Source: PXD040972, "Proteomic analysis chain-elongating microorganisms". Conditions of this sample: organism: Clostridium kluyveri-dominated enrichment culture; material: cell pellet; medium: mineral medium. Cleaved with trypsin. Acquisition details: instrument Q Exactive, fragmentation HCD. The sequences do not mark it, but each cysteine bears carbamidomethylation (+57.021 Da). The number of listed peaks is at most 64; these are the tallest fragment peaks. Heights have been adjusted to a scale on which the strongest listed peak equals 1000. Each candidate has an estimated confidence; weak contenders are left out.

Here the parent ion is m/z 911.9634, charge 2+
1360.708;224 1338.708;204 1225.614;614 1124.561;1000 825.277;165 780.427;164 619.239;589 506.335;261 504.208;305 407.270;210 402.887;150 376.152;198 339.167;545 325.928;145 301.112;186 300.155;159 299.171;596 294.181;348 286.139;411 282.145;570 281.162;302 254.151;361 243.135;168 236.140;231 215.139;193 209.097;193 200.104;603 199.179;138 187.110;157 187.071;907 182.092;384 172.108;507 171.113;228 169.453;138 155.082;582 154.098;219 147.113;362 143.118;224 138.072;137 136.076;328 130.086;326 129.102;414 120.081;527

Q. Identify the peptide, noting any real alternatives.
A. QAVGEITPDYQDVLFK, 99%

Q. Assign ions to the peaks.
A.
- 120.081: imm. F
- 129.102: y1-H2O
- 130.086: y1-NH3
- 136.076: imm. Y
- 143.118: internal AV-CO
- 147.113: y1
- 171.113: internal AV
- 172.108: a2
- 182.092: b2-H2O
- 187.071: internal GE
- 200.104: b2
- 215.139: internal IT
- 243.135: internal EI
- 281.162: b3-H2O
- 282.145: b3-NH3
- 286.139: internal VGE
- 294.181: y2
- 299.171: b3
- 300.155: internal GEI
- 339.167: b4-NH3
- 376.152: internal PDY
- 407.270: y3
- 504.208: internal PDYQ
- 506.335: y4
- 619.239: internal PDYQD
- 1124.561: y9
- 1225.614: y10
- 1338.708: y11